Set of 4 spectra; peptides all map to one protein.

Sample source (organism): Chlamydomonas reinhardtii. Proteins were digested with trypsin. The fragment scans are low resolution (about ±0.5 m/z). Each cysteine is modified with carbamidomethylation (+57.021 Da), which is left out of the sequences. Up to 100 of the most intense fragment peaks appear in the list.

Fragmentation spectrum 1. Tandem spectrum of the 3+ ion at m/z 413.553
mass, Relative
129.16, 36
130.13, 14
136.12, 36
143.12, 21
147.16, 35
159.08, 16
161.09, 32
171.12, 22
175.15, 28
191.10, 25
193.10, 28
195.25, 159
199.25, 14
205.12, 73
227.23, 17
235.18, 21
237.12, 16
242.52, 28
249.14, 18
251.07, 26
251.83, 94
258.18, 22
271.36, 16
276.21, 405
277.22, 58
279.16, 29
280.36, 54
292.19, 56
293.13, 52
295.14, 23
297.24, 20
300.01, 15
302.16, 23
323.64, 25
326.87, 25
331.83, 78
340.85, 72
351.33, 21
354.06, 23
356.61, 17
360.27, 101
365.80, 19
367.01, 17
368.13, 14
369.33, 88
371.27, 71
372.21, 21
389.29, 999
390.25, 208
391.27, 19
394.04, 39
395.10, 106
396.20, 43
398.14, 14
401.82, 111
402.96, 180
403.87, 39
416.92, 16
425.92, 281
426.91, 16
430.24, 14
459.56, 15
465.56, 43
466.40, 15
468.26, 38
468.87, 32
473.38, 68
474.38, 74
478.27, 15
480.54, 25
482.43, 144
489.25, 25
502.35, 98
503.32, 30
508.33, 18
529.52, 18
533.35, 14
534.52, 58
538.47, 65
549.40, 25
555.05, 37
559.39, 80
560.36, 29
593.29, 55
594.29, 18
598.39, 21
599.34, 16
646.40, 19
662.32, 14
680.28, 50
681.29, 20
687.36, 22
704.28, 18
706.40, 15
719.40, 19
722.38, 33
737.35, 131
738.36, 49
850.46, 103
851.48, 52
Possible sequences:
#1 YKWDSGLLTR, probability 99%
Interpreted peaks: y1+ (175.15); y3++ (195.25); y4++ (251.83); y2-H2O+ (258.18); y2+ (276.21); y5++ (280.36); b2+ (292.19); b6-H2O++ (360.27); b6++ (369.33); y3-H2O+ (371.27); y3+ (389.29); y3+ M+1 (390.25); b7++ (425.92); b8++ (482.43); y4+ (502.35); y4+ M+1 (503.32); y9++ (538.47); y5+ (559.39); y5+ M+1 (560.36); b4+ (593.29); b4+ M+1 (594.29); b5+ (680.28); b5+ M+1 (681.29); b6+ (737.35); b6+ M+1 (738.36); b7+ (850.46); b7+ M+1 (851.48)

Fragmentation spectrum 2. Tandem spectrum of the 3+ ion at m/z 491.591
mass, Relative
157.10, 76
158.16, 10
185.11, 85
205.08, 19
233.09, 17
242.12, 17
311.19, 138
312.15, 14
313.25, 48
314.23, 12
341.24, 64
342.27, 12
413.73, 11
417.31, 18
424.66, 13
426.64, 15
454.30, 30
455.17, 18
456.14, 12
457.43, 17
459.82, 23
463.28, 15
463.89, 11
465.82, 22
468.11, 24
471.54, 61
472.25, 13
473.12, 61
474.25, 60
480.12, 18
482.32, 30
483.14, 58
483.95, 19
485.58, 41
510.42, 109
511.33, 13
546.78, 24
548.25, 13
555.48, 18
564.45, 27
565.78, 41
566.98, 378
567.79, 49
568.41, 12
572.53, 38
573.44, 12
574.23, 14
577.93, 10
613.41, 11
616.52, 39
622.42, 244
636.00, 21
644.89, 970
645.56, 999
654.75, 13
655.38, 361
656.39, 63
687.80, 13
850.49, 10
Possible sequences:
#1 AIGVLTDRVDEER, probability 99%
Interpreted peaks: b2+ (185.11); a4+ (313.25); b4+ (341.24); b5+ (454.30); y7++ (459.82); y12+++ (468.11); y8++ (510.42); y9++ (566.98); y10++ (616.52); y11-H2O++ (636.00); y11++ (644.89)

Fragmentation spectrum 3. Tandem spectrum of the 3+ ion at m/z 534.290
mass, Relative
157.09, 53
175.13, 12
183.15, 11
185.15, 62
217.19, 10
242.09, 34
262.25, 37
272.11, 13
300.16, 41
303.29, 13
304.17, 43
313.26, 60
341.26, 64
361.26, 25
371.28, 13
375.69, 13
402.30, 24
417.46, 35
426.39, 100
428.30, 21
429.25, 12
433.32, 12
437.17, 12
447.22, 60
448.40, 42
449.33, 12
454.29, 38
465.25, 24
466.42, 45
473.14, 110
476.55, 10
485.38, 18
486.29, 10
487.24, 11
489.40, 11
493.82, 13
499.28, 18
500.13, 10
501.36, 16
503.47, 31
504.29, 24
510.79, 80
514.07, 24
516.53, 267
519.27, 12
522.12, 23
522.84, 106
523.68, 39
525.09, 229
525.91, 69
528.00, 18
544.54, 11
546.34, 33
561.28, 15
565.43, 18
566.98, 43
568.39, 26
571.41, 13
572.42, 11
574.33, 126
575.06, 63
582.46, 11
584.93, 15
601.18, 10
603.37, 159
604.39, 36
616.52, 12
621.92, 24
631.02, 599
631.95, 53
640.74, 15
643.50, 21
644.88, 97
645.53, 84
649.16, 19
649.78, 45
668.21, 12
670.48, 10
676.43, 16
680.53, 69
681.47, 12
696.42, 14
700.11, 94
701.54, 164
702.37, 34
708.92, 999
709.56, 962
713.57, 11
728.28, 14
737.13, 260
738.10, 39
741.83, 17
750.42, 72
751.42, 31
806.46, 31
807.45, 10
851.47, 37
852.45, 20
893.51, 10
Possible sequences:
#1 AIGVLTDRVDEERK, probability 99%
Interpreted peaks: a2+ (157.09); b2+ (185.15); b3+ (242.09); b4+ (341.26); a5+ (426.39); y7++ (466.42); y12+++ (473.14); y13+++ (510.79); y9++ (574.33); y10++ (631.02); b12++ (649.78); y11++ (680.53); y12-H2O++ (700.11); y12++ (708.92)

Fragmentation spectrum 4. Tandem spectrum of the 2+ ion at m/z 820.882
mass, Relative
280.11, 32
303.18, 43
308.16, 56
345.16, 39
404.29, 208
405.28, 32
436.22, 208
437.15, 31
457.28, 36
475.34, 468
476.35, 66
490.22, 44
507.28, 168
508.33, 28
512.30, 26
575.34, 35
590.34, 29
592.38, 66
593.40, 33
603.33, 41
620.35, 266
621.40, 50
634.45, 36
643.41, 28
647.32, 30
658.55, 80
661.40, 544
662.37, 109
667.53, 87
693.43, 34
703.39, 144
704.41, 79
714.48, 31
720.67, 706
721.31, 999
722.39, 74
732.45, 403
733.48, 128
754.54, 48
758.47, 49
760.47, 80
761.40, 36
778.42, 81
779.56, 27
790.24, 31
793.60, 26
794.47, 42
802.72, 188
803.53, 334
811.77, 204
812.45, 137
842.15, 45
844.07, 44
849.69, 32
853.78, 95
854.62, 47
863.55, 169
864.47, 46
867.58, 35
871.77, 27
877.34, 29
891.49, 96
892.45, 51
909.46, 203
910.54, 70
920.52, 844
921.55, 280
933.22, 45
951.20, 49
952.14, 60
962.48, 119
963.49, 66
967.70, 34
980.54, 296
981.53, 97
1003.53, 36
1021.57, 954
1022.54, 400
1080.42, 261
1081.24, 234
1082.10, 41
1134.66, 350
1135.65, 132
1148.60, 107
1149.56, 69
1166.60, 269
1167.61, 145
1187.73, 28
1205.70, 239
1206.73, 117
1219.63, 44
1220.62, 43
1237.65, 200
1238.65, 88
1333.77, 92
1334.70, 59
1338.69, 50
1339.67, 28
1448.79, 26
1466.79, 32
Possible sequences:
#1 CFQALTGMAWATQR, probability 99%
Interpreted peaks: a2+ (280.11); y2+ (303.18); b2+ (308.16); y3+ (404.29); y3+ M+1 (405.28); b3+ (436.22); b3+ M+1 (437.15); y4-H2O+ (457.28); y4+ (475.34); y4+ M+1 (476.35); b4-NH3+ (490.22); b4+ (507.28); b4+ M+1 (508.33); a5+ (592.38); b5-NH3+ (603.33); b5+ (620.35); b5+ M+1 (621.40); y5-H2O+ (643.41); y12-H2O++ (658.55); y5+ (661.40); y5+ M+1 (662.37); y12++ (667.53); a6+ (693.43); b6-H2O+ (703.39); y6-H2O+ (714.48); b6+ (721.31); b6+ M+1 (722.39); y6+ (732.45); y6+ M+1 (733.48); b7-H2O+ (760.47); b7+ (778.42); b7+ M+1 (779.56); parent-H2O++ (811.77); y7+ (863.55); y7+ M+1 (864.47); b8-H2O+ (891.49); b8+ (909.46); b8+ M+1 (910.54); y8+ (920.52); y8+ M+1 (921.55); b9-H2O+ (962.48); b9+ (980.54); b9+ M+1 (981.53); y9-H2O+ (1003.53); y9+ (1021.57); y9+ M+1 (1022.54); y10+ (1134.66); y10+ M+1 (1135.65); b10-H2O+ (1148.60); b10+ (1166.60); b10+ M+1 (1167.61); y11-H2O+ (1187.73); y11+ (1205.70); y11+ M+1 (1206.73); b11-H2O+ (1219.63); b11+ (1237.65); b11+ M+1 (1238.65); y12+ (1333.77); y12+ M+1 (1334.70); b12+ (1338.69); b12+ M+1 (1339.67); b13-H2O+ (1448.79); b13+ (1466.79)

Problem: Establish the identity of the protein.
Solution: Uncharacterized protein (CHLRE_07g322800v5, A0A2K3DJ58).

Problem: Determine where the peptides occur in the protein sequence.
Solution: YKWDSGLLTR (106-115), AIGVLTDRVDEER (160-172), AIGVLTDRVDEERK (160-173), CFQALTGMAWATQR (174-187).

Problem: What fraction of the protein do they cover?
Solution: Covered residues: 38/332 (11%).